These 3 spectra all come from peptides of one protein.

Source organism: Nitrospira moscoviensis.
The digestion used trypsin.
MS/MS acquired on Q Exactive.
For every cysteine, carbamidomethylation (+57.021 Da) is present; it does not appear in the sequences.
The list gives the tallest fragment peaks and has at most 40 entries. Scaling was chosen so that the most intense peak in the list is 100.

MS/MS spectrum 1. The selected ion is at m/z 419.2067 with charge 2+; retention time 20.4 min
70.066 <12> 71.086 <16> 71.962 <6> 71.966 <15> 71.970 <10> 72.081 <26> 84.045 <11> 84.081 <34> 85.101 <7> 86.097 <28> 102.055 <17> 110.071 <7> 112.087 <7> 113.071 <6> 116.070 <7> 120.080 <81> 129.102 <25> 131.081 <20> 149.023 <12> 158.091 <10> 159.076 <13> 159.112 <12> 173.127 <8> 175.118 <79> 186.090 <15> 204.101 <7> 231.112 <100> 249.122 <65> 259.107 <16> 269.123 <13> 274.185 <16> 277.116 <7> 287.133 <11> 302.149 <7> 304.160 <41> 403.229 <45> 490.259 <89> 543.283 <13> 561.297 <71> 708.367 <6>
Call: EFASVER
Reliability: secure
Fragment matches:
mz,ion
72.081,immonium V
84.045,immonium E-H2O
102.055,a1
112.087,immonium R-NH3
120.080,immonium F
131.081,int. AS-CO
158.091,y1-NH3
159.076,int. AS
175.118,y1
249.122,a2
259.107,b2-H2O
277.116,b2
287.133,y2-NH3
304.160,y2
403.229,y3
490.259,y4
543.283,y5-H2O
561.297,y5
708.367,y6

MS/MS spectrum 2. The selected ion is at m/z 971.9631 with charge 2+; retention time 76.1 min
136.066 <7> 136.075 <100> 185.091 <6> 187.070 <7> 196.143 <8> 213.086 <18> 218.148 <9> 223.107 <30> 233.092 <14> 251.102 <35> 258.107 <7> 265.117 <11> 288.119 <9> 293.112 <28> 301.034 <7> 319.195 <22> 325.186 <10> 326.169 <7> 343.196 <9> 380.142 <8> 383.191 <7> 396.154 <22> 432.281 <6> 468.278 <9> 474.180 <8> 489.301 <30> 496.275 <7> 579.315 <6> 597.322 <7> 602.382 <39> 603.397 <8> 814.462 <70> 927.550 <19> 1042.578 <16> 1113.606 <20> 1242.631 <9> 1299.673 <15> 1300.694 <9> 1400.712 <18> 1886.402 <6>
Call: YSYETGEADLPDIGLTAK
Reliability: secure
Fragment matches:
mz,ion
136.075,immonium Y
185.091,int. PD-CO
187.070,int. GE
213.086,int. PD
218.148,y2
223.107,a2
233.092,b2-H2O
251.102,b2
258.107,int. GEA
265.117,int. YE-CO
288.119,int. ETG
293.112,int. YE
319.195,y3
326.169,int. DLP
343.196,int. GLTA
380.142,int. SYE
383.191,int. PDIG
396.154,b3-H2O
432.281,y4
489.301,y5
496.275,int. PDIGL
597.322,int. PDIGLT
602.382,y6
814.462,y8
927.550,y9
1042.578,y10
1113.606,y11
1242.631,y12
1299.673,y13
1400.712,y14

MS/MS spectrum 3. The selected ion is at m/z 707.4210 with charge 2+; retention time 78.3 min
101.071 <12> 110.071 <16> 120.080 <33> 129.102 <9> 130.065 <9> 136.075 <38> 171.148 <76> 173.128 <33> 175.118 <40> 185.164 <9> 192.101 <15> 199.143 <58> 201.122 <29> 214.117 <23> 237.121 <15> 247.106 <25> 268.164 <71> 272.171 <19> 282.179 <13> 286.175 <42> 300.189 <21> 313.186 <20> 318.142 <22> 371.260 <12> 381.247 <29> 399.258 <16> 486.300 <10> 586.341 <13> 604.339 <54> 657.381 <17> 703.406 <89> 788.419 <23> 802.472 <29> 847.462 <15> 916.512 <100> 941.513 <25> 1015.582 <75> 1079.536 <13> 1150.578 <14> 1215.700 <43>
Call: VVSIVNVVGSTLAR
Reliability: secure
Fragment matches:
mz,ion
171.148,a2
173.128,int. SI-CO
175.118,y1
199.143,b2
201.122,int. SI
214.117,int. VN
268.164,b3-H2O
282.179,int. VSI-H2O
286.175,b3
300.189,int. VSI
313.186,int. VNV
371.260,a4
381.247,b4-H2O
399.258,b4
604.339,y6
703.406,y7
802.472,y8
916.512,y9
1015.582,y10
1215.700,y12

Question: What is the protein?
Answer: Glutamine--fructose-6-phosphate aminotransferase [isomerizing] (glmS, A0A0K2GGT3).

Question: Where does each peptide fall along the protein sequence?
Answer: YSYETGEADLPDIGLTAK (271-288), EFASVER (289-295), VVSIVNVVGSTLAR (370-383).

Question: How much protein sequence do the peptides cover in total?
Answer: 39 out of 609 residues (6%).